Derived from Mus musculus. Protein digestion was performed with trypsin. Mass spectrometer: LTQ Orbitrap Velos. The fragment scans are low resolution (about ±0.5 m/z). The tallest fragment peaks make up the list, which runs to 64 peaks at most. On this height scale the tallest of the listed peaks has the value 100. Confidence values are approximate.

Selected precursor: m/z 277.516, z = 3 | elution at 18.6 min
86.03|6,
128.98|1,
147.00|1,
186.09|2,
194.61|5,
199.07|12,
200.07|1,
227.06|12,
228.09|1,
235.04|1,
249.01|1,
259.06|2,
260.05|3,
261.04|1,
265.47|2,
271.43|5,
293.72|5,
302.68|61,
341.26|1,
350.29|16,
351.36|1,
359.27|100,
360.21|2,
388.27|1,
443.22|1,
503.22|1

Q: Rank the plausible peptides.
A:
  ILTDKLK (confident)

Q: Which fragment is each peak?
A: y3 2+ (194.61), a2 (199.07), b2 (227.06), y2 (260.05), p-H2O 3+ (271.43), y5-H2O 2+ (293.72), y5 2+ (302.68), y6-H2O 2+ (350.29), y6 2+ (359.27)